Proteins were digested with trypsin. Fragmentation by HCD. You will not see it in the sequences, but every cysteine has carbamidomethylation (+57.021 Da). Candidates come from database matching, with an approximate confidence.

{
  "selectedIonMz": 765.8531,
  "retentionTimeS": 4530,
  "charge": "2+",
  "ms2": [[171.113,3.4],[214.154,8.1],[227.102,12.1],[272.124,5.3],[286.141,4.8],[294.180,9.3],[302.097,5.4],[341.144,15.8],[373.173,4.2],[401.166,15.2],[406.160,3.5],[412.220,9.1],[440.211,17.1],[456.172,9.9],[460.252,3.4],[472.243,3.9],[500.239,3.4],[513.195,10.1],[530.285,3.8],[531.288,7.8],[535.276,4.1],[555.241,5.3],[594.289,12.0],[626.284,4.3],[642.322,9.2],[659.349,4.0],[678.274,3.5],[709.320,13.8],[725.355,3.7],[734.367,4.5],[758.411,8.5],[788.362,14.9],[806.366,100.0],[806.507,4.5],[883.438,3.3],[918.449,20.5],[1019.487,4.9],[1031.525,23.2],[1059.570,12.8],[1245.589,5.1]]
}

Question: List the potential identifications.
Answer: VADPENVPDGQDFK - high

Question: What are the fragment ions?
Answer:
ion	m/z
b2	171.113
internal PE	227.102
b3	286.141
y2	294.180
internal PEN	341.144
internal DPEN	456.172
internal PDGQD	513.195
y5	594.289
b6	626.284
y6	709.320
b7	725.355
y7-H2O	788.362
y7	806.366
y9	1019.487
y11	1245.589

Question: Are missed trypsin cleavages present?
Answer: Missed cleavages: none.